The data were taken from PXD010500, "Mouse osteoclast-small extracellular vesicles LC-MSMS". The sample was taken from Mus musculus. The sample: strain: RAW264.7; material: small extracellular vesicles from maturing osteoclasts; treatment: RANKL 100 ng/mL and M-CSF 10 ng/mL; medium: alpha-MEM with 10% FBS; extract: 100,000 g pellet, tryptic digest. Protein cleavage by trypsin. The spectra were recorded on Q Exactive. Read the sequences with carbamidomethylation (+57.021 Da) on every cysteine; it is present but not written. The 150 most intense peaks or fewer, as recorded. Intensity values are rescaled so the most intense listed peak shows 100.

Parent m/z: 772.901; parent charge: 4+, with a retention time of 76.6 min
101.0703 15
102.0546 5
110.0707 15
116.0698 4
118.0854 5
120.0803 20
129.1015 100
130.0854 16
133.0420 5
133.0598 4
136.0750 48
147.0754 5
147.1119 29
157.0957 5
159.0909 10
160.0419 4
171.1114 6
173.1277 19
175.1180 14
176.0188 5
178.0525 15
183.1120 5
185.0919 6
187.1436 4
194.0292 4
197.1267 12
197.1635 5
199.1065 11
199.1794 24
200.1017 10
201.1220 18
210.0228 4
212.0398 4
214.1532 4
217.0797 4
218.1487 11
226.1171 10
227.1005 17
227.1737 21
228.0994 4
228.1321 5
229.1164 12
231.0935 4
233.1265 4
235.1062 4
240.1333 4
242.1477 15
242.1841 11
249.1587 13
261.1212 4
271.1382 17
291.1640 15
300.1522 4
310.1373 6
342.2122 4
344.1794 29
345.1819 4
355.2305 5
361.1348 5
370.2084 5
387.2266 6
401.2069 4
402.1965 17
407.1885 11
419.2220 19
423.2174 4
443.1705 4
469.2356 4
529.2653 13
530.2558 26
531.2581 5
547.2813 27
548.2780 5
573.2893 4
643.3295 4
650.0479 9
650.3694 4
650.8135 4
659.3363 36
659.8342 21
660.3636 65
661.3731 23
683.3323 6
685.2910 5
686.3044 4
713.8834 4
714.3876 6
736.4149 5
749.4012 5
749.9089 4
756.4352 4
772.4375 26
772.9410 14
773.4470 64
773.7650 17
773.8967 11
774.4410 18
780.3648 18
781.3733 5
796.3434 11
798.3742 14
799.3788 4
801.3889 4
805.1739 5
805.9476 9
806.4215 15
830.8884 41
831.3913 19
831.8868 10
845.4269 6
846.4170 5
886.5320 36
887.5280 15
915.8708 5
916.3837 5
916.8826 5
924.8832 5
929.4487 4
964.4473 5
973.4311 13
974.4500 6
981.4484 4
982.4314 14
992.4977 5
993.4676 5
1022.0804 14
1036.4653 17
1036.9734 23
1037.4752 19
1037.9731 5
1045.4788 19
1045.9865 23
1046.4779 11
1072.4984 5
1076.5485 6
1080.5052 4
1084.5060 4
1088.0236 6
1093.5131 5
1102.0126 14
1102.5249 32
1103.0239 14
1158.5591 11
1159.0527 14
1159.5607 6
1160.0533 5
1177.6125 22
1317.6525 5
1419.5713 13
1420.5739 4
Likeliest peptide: KIPTEDEYTDRPSQPSTGSLLLIQQGSK
Posterior probability: 90%
Close rivals: none
Chemical formula: C133H218N36O48 | Cleavages seen: 10 of 27 | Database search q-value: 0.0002 | Measured neutral mass: 3087.575 Da | Order not fixed by the main ion series: K1-I2, P3-Q14, P15-S19, G26-S27
Interpreted peaks: 147.1119 is y1; 291.1640 is y3; 419.2220 is y4; 547.2813 is y5; 660.3636 is y6; 387.2266 is y7 2+; 886.5320 is y8; 242.1841 is b2; 830.8884 is b14 2+; 1045.4788 is b19 2+; 1102.0126 is b20 2+; 1158.5591 is b21 2+; 129.1015 is y1-H2O; 130.0854 is y1-NH3; 401.2069 is y4-H2O; 402.1965 is y4-NH3; 529.2653 is y5-H2O; 530.2558 is y5-NH3; 964.4473 is b17-H2O 2+; 1036.4653 is b19-H2O 2+; 1093.5131 is b20-NH3 2+; 355.2305 is LIQ internal; 370.2084 is IQQ internal; 443.1705 is PTED internal; 101.0703 is imm(Q); 102.0546 is imm(E); 136.0750 is imm(Y); 531.2581 is y5-NH3 isotope; 661.3731 is y6 isotope; 831.3913 is b14 2+ isotope; 831.8868 is b14 2+ 2nd isotope; 887.5280 is y8 isotope; 1036.9734 is b19-H2O 2+ isotope; 1037.4752 is b19-H2O 2+ 2nd isotope; 1037.9731 is b19-H2O 2+ 3rd isotope; 1045.9865 is b19 2+ isotope; 1159.0527 is b21 2+ isotope; 1159.5607 is b21 2+ 2nd isotope; 1160.0533 is b21 2+ 3rd isotope